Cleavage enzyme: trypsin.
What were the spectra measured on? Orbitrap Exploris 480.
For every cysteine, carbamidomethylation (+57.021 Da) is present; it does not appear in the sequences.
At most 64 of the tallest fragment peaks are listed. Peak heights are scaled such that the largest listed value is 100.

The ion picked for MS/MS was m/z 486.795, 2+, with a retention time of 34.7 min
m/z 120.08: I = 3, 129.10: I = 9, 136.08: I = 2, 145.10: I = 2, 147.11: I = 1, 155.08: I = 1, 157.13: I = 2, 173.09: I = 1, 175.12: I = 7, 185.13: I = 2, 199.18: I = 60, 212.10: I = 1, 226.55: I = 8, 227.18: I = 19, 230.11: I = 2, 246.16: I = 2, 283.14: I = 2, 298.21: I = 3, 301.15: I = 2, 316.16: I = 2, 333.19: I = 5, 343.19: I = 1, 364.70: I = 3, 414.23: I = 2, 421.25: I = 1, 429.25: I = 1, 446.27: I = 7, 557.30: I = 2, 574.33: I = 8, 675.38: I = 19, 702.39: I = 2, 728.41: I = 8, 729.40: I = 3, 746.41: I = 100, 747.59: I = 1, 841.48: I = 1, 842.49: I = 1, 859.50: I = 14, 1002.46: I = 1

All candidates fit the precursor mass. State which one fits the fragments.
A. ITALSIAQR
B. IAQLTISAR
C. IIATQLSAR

The answer is IIATQLSAR, option C. Matched b and y ions by option: 3 for A, 6 for B and 10 for C.

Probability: 0.99
Fragment ions: 746.41: y7; 199.18: a2; 227.18: b2; 675.38: y6; 859.50: y8; 574.33: y5; 728.41: y7-H2O; 175.12: y1; 446.27: y4; 333.19: y3; 364.70: y7-H2O 2+; 298.21: b3; 557.30: y5-NH3; 283.14: internal ATQ-H2O; 157.13: internal IA-CO; 301.15: internal ATQ; 246.16: y2; 185.13: internal IA; 316.16: y3-NH3; 145.10: internal AT-CO; 230.11: internal TQ; 414.23: internal IATQ; 421.25: y8-H2O 2+; 173.09: internal AT; 429.25: y4-NH3; 842.49: y8-H2O isotope; 841.48: y8-H2O; 155.08: internal AT-H2O; 212.10: internal TQ-H2O